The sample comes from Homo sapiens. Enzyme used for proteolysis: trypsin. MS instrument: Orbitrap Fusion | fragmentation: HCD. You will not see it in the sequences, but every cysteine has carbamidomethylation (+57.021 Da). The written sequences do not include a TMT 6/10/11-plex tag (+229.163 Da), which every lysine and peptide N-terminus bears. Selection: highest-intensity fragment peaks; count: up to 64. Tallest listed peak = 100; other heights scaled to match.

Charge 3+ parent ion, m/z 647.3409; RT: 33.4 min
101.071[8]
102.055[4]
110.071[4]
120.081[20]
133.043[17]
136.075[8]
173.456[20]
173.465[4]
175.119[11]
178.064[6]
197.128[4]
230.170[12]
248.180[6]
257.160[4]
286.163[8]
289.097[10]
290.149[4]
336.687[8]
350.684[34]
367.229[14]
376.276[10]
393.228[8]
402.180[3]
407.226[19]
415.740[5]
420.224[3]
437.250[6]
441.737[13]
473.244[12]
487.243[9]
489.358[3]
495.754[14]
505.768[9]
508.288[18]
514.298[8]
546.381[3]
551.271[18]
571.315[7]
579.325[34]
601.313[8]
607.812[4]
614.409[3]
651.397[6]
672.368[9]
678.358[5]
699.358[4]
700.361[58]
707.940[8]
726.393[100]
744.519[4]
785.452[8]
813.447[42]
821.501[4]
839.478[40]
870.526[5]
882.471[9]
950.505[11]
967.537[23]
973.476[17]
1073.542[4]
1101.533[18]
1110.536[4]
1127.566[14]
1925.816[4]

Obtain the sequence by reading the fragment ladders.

The precursor has m/z 647.3409 and charge 3+, which gives a neutral mass of 1939.001 Da.

y-ion ladder, read starting at the C-terminus, from H2O plus a proton (19.018):
y1 175.119: +156.101 = R
y3 437.250: +262.131 = maybe V + Y; order not shown
y4 508.288: +71.038 = A
y5 579.325: +71.037 = A
y6 726.393: +147.068 = F
y7 839.478: +113.085 = L/I
y8 967.537: +128.059 = Q
y9 1127.566: +160.029 = C(+57.02)
Remaining mass between the last y ion and MH+: 812.44 = a stretch that the mass alone does not identify

Take a proton (1.007) as the start and read the b series from the N-terminus:
b1 367.229: +366.222 = H with the terminal +229.16
b2 514.298: +147.069 = F
b3 571.315: +57.017 = G
b4 700.361: +129.046 = E
b5 813.447: +113.086 = L/I
b6 973.476: +160.029 = C(+57.02)
b7 1101.533: +128.057 = Q

Partial sequence: HFGELCQLFAA<gap 262.131>R. L stands for leucine or isoleucine, which have the same mass.

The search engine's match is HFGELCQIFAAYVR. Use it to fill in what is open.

YV accounts for the 262.131 gap (calc. 262.132).
Calculated mass 1938.998 Da; observed 1939.001 Da.

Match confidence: 0.99
Interpreted peaks:
175.119,y1
437.250,y3
508.288,y4
579.325,y5
726.393,y6
839.478,y7
967.537,y8
1127.566,y9
367.229,b1
514.298,b2
571.315,b3
286.163,b3++
700.361,b4
350.684,b4++
813.447,b5
407.226,b5++
973.476,b6
487.243,b6++
1101.533,b7
551.271,b7++
607.812,b8++
257.160,y2-NH3
420.224,y3-NH3
950.505,y8-NH3
1110.536,y9-NH3
672.368,a4
785.452,a5
1073.542,a7
289.097,internal CQ
290.149,internal FAA
402.180,internal LCQ
101.071,Q immonium
102.055,E immonium
110.071,H immonium
120.081,F immonium
133.043,C(cam) immonium
136.075,Y immonium
230.170,tag ion